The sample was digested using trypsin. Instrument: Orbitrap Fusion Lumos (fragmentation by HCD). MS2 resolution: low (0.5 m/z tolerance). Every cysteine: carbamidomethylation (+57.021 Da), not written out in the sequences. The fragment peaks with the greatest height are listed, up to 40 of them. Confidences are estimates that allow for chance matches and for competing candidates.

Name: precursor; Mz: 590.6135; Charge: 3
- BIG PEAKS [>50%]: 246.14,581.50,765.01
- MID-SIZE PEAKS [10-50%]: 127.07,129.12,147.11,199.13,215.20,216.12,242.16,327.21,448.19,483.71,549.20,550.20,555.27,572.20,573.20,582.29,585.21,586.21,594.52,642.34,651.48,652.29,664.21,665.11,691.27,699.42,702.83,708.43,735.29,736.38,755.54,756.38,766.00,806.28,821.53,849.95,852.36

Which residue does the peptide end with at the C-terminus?
It is arginine (R).

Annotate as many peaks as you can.
b2 129.12; b3 242.16; y2 246.14; a4 327.21; y4 448.19; y5 549.20; y11^2 594.52; y6 664.21; y6 isotope 665.11; y13-H2O^2 699.42; y13^2 708.43; y7 735.29; y7 isotope 736.38; y14^2 765.01; y8 806.28; y15^2 821.53; y16^2 849.95

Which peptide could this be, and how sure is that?
AGLLLDHEDAADTSDAR
Confidence in the match: very strong

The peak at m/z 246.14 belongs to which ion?
It is y2 at m/z 246.14: the last 2 residues (AR), charge 1+.